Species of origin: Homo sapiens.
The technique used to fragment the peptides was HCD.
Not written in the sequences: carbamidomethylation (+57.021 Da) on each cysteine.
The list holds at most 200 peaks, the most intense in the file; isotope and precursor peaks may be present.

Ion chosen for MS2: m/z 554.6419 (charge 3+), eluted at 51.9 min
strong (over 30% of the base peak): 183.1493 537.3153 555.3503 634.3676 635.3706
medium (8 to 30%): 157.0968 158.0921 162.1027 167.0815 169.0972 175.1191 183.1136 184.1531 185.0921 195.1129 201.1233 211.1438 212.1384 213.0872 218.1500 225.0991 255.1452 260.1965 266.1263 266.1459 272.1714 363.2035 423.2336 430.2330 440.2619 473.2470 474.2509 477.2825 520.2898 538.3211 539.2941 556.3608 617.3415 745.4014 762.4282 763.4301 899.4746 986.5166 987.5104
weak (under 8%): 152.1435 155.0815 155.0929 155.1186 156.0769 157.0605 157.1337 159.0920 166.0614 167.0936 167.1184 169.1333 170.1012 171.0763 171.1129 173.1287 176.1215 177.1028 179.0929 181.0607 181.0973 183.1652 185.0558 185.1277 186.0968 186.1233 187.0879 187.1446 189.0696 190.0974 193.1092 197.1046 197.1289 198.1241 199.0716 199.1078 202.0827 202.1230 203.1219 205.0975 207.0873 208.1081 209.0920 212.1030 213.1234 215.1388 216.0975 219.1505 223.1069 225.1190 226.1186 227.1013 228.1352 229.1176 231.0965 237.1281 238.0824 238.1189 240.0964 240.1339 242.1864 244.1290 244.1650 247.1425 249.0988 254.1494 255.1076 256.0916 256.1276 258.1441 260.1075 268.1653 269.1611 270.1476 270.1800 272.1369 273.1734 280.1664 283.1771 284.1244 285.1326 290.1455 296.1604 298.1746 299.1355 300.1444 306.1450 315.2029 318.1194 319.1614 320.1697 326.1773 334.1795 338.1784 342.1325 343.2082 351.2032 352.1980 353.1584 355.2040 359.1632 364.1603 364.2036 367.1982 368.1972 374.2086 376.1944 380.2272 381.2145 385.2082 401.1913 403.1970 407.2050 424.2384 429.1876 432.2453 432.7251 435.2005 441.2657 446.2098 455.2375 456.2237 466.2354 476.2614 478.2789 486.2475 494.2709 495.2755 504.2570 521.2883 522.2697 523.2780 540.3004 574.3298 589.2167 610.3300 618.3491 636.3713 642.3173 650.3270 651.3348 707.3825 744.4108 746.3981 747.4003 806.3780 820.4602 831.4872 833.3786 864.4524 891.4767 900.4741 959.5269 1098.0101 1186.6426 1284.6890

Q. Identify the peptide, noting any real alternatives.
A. PLPAPSLSHQPPPAPR
Reliability: 99%
Could also be: -

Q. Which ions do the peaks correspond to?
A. 157.0968 = int. PS-CO; 158.0921 = y1-NH3; 167.0815 = int. PS-H2O; 167.1184 = int. PP-CO; 169.0972 = int. PA; 170.1012 = int. PA M+1; 173.1287 = int. SL-CO; 175.1191 = y1; 176.1215 = y1 M+1; 183.1136 = int. SL-H2O; 183.1493 = a2; 184.1531 = a2 M+1; 185.0921 = int. PS; 186.0968 = int. PS M+1; 195.1129 = int. PP; 197.1046 = int. SH-CO; 198.1241 = int. QP-CO; 201.1233 = int. SL; 207.0873 = int. SH-H2O; 211.1438 = b2; 225.0991 = int. SH; 226.1186 = int. QP; 238.1189 = int. APS-H2O; 255.1452 = y2-NH3; 256.1276 = int. APS; 266.1263 = int. HQ; 269.1611 = y5 2+; 272.1714 = y2; 273.1734 = y2 M+1; 280.1664 = int. PSL-H2O; 298.1746 = int. PSL; 343.2082 = y3; 353.1584 = int. SHQ; 363.2035 = int. PPPA; 364.2036 = int. PPPA M+1; 385.2082 = int. PSLS; 423.2336 = y4-NH3; 424.2384 = y4-NH3 M+1; 440.2619 = y4; 441.2657 = y4 M+1; 520.2898 = y5-NH3; 521.2883 = y5-NH3 M+1; 522.2697 = int. PSLSH; 523.2780 = int. PSLSH M+1; 537.3153 = y5; 538.3211 = y5 M+1; 617.3415 = y6-NH3; 618.3491 = y6-NH3 M+1; 634.3676 = y6; 635.3706 = y6 M+1; 636.3713 = y6 M+2; 650.3270 = int. PSLSHQ; 651.3348 = int. PSLSHQ M+1; 744.4108 = b15 2+; 745.4014 = y7-NH3; 746.3981 = y7-NH3 M+1; 747.4003 = y7-NH3 M+2; 762.4282 = y7; 763.4301 = y7 M+1; 986.5166 = y9; 1186.6426 = y11

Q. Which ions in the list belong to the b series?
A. b2 and b15.

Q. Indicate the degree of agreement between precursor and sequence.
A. The expected m/z is 554.6423, making the error -0.6 ppm.

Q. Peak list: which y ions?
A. y1, y2, y3, y4, y5, y6, y7, y9 and y11.

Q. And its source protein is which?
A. YLP motif-containing protein 1 (YLPM1, P49750), residues 1794 to 1809.